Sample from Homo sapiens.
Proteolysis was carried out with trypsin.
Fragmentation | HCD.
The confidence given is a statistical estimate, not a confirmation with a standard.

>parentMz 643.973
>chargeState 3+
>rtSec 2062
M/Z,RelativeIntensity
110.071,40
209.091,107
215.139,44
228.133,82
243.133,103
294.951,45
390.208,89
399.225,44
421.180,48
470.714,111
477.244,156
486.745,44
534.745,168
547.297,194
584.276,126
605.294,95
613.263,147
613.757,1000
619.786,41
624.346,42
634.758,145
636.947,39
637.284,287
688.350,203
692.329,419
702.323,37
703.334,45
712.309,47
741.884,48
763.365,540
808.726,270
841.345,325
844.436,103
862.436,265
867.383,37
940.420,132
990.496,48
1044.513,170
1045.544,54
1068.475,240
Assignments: 390.208 [y3 +SQR] | 477.244 [y4 +S] | 605.294 [y5 +Q] | 692.329 [y6 +S] | 763.365 [y7 +A] | 862.436 [y8 +V] | 990.496 [y9 +Q] | 712.309 [b6] | 841.345 [b7 +E] | 421.180 [b7²⁺] | 940.420 [b8 +V] | 470.714 [b8²⁺] | 1068.475 [b9 +Q] | 534.745 [b9²⁺] | 584.276 [b10²⁺ +V] | 619.786 [b11²⁺ +A] | 844.436 [y8-H2O] | 486.745 [y9-H2O²⁺] | 228.133 [int VQ] | 110.071 [immonium H]
Top hit: QHLSN(deam)MEVQVASQSSQR, likely, 65%; else Q(deam)HLSNMEVQVASQSSQR, unlikely, 30%
From protein: Nucleoprotein TPR (TPR, P12270); Position in protein: 906-922; Neutral mass: 1928.897 Da